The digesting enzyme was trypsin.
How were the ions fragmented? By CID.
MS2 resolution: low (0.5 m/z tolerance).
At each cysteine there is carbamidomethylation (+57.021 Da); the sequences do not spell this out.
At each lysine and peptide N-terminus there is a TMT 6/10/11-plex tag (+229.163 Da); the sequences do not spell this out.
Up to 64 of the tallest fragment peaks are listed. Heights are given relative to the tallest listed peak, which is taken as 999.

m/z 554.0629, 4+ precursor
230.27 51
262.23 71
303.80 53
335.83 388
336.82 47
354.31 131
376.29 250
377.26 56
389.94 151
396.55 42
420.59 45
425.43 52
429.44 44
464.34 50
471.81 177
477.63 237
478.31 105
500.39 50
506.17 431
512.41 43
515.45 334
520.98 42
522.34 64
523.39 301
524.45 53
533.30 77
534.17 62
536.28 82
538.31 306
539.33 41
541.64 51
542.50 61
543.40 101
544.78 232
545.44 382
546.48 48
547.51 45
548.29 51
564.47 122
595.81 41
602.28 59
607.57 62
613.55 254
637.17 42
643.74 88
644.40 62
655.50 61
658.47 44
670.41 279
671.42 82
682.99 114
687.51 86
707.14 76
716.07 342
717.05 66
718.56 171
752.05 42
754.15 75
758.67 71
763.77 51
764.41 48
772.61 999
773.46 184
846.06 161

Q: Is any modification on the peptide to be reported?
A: Yes. Modification(s): oxidation on M16.

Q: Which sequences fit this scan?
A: IINHAAGSHGVSGIFM[+15.9949]K [very strong, 99%]

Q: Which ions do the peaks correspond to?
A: 376.29 [y1] | 523.39 [y2] | 670.41 [y3] | 335.83 [y3^2] | 682.99 [y11^2] | 718.56 [y12^2] | 754.15 [y13^2] | 354.31 [b4^2] | 389.94 [b5^2] | 643.74 [b11^2] | 687.51 [b12^2] | 716.07 [b13^2] | 477.63 [b13^3] | 772.61 [b14^2] | 515.45 [b14^3] | 846.06 [b15^2] | 564.47 [b15^3] | 613.55 [b16^3] | 377.26 [y1 iso1] | 524.45 [y2 iso1] | 671.42 [y3 iso1]

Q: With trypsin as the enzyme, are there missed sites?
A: None present.

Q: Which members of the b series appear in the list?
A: b4, b5, b11, b12, b13, b14, b15 and b16.

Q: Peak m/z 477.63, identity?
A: Ion: b13^3. m/z: 477.63. Corresponds to the first 13 residues (IINHAAGSHGVSG), charge 3+.

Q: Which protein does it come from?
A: Endoplasmic reticulum-Golgi intermediate compartment protein 2 (ERGIC2, Q96RQ1), residues 278 to 294.